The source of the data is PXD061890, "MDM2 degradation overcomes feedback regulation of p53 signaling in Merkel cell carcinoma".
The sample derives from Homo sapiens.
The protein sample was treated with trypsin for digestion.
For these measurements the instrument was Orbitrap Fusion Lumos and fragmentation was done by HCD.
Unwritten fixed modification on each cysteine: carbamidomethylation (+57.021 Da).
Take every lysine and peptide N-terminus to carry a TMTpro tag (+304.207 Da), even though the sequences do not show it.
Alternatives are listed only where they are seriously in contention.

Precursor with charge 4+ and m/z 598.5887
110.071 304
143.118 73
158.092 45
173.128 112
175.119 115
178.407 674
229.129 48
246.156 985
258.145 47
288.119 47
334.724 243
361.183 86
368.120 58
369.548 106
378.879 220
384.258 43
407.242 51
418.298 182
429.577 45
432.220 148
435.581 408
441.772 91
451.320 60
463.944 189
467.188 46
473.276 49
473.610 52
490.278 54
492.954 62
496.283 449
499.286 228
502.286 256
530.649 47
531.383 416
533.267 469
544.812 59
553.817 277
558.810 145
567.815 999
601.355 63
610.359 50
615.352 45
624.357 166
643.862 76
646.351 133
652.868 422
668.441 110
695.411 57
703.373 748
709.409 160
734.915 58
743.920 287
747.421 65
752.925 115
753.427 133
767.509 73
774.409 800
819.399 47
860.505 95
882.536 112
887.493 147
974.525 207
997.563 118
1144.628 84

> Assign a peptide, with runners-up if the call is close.
ILHVDN[Deamidated]HIGISIAGLTADAR (0.99)

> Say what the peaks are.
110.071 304 imm. H
143.118 73 ?
158.092 45 y1-NH3+
173.128 112 ?
175.119 115 y1+
178.407 674 ?
229.129 48 y2-NH3+
246.156 985 y2+
258.145 47 int. GIS
288.119 47 int. TAD
334.724 243 b3++
361.183 86 y3+
368.120 58 int. DN[Deamidated]H
369.548 106 ?
378.879 220 b7+++
384.258 43 b4++
407.242 51 ?
418.298 182 b1+
429.577 45 ?
432.220 148 y4+
435.581 408 b9+++
441.772 91 b5++
451.320 60 ?
463.944 189 ?
467.188 46 int. HVDN[Deamidated]
473.276 49 b10+++
473.610 52 b10+++ isotope
490.278 54 b6-H2O++
492.954 62 ?
496.283 449 ?
499.286 228 b6++
502.286 256 b11+++
530.649 47 ?
531.383 416 b2+
533.267 469 y5+
544.812 59 ?
553.817 277 ?
558.810 145 b7-H2O++
567.815 999 b7++
601.355 63 ?
610.359 50 ?
615.352 45 b8-H2O++
624.357 166 b8++
643.862 76 b9-H2O++
646.351 133 y6+
652.868 422 b9++
668.441 110 b3+
695.411 57 ?
703.373 748 y7+
709.409 160 b10++
734.915 58 ?
743.920 287 b11-H2O++
747.421 65 ?
752.925 115 b11++
753.427 133 b11++ isotope
767.509 73 b4+
774.409 800 y8+
819.399 47 ?
860.505 95 ?
882.536 112 b5+
887.493 147 y9+
974.525 207 y10+
997.563 118 b6+
1144.628 84 y12+

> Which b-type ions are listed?
b1, b2, b3, b4, b5, b6, b7, b8, b9, b10 and b11.

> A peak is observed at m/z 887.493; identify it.
Peak at m/z 887.493, assigned y9+: the last 9 residues (IAGLTADAR), charge 1+.